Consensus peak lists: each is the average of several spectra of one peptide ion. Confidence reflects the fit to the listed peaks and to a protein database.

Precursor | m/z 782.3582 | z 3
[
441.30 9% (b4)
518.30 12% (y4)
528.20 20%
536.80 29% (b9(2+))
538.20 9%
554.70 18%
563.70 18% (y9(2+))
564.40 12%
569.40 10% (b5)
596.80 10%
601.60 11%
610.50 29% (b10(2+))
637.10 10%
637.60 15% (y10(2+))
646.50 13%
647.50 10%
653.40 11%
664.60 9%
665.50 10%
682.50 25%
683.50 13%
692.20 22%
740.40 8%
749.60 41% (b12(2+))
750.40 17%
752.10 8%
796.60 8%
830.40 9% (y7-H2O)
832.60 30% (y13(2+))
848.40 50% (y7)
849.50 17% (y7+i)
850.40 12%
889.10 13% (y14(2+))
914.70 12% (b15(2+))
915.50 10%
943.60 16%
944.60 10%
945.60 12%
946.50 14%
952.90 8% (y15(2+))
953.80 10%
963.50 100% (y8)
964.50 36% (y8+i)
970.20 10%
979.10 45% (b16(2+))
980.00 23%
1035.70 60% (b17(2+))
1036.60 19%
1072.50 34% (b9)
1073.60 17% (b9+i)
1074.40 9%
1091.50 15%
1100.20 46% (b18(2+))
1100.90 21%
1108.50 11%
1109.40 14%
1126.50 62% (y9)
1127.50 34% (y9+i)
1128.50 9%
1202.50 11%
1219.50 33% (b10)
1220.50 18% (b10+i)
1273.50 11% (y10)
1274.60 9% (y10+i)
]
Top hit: QLAQQLNM(+15.99)EFYDSDQEIEK [99%]
Mods: oxidation on M8
Matched intensity: 63%
Cleavages seen: 11 of 18
Source protein: Shikimate kinase 1 (aroK, P0A6D7)
Protein's organism: Escherichia coli
Order not shown by the fragments: Q1-Q4, N7-E9, S13-Q15

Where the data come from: This one is from Escherichia coli. Fragmented using CID. Expect fragment mass errors of up to 0.5 m/z.